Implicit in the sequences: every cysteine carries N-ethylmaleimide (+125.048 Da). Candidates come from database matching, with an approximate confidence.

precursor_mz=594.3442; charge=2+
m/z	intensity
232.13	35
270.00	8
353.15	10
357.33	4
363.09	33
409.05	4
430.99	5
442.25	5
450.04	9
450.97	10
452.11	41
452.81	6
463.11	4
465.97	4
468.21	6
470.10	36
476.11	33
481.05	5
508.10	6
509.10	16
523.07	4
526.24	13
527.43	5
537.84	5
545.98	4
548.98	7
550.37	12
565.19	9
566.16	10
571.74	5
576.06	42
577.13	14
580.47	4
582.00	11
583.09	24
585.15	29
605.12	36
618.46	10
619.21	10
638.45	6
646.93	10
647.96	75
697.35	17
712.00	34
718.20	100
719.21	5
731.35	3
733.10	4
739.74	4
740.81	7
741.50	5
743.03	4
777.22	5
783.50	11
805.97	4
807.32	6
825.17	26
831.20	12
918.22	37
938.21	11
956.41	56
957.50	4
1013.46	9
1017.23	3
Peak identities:
mz,ion
718.20,y(6)
956.41,b(9)
452.11,b(5)-H2O
918.22,y(8)
470.10,b(5)
605.12,y(5)
232.13,y(2)
712.00,b(7)
363.09,y(3)
476.11,y(4)
585.15,precursor-H2O^2
825.17,b(8)
583.09,b(6)
509.10,y(9)^2
831.20,y(7)
566.16,y(10)^2 or b(6)-NH3
565.19,b(6)-H2O
1013.46,b(10)
270.00,b(3)
807.32,b(8)-H2O
719.21,y(6)+i
957.50,b(9)+i
Plausible peptides:
1. GLVSIIEIMGR (secure, 99%)
Calculated mass: 1186.6744 Da
Matched intensity: 60%
Precursor neutral mass: 1186.674 Da
Stretches of unproven order: G1-L2

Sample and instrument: Protease used: trypsin. Spectra were acquired by CID fragmentation; the instrument was Orbitrap Fusion Lumos. Fragment m/z values are accurate only to about 0.5.